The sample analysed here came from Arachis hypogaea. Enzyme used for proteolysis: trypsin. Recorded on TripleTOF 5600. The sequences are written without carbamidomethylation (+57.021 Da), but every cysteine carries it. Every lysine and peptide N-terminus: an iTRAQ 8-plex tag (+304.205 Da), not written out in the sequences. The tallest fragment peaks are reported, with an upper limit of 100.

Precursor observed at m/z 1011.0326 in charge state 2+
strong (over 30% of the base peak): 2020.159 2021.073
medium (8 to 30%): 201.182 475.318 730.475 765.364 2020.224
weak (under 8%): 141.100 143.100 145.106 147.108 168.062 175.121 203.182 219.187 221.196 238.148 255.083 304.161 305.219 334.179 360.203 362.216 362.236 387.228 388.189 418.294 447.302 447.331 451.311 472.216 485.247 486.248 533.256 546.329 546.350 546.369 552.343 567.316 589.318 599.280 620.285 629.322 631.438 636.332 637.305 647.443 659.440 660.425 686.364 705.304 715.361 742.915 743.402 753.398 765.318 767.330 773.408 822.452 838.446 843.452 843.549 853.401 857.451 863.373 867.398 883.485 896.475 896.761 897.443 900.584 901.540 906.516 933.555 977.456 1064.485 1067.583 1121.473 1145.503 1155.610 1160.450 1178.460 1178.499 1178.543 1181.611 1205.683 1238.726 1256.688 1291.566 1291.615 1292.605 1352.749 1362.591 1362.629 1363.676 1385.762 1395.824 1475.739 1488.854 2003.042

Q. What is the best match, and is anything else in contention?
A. GIALALGGSPDEFEGQR (very high, 99%)

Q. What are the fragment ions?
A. 175.121 = y1 | 360.203 = y3 | 765.364 = y6 | 1064.485 = y9 | 1121.473 = y10 | 1178.499 = y11 | 1291.615 = y12 | 1362.629 = y13 | 1475.739 = y14 | 362.236 = b1 | 475.318 = b2 | 546.350 = b3 | 659.440 = b4 | 730.475 = b5 | 843.549 = b6 | 900.584 = b7 | 1385.762 = b12 | 472.216 = y4-17 | 637.305 = y12-18^2 | 1238.726 = b11-18 | 447.331 = a2 | 2021.073 = precursor

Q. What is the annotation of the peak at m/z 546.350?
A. That's b3 at m/z 546.350, in other words the first 3 residues (GIA), charge 1+.

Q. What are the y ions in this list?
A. y1, y3, y6, y9, y10, y11, y12, y13 and y14.